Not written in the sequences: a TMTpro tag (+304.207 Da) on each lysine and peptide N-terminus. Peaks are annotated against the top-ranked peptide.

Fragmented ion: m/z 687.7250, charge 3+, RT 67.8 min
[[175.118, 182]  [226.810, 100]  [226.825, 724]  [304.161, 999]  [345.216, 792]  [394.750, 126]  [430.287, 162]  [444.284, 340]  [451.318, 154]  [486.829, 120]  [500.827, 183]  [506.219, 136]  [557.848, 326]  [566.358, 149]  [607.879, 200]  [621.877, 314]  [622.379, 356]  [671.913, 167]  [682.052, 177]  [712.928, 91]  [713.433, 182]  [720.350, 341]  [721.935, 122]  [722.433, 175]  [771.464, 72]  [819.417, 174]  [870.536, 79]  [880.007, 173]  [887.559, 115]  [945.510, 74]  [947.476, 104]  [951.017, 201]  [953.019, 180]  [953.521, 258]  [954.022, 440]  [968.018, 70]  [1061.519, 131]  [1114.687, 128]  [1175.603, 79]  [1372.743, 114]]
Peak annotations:
* 175.118 = y1
* 304.161 = y2
* 506.219 = y4
* 720.350 = y6
* 819.417 = y7
* 947.476 = y8
* 1061.519 = y9
* 1372.743 = y12
* 345.216 = b3 2+
* 394.750 = b4 2+
* 887.559 = b5
* 444.284 = b5 2+
* 500.827 = b6 2+
* 1114.687 = b7
* 557.848 = b7 2+
* 621.877 = b8 2+
* 721.935 = b10 2+
* 771.464 = b4-NH3
* 870.536 = b5-NH3
* 712.928 = b10-H2O 2+
* 682.052 = precursor-NH3 3+
* 622.379 = b8 2+ 13C
* 722.433 = b10 2+ 13C
Likeliest peptide: RIDVVINQVTISDER
Confidence in the match: firm, 99%
Other possibilities: n/a
Modified residues: only the fixed ones
Elemental formula: C82[13C]7H154N24[15N]2O29
Calculated monoisotopic mass: 2060.1551 Da
Error: -0.9 ppm
Intensity explained: 62%
Backbone bonds with an ion: 11 of 14
Measured neutral mass: 2060.153 Da

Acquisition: Peptides were produced with trypsin as the protease. Measured on Orbitrap Fusion Lumos.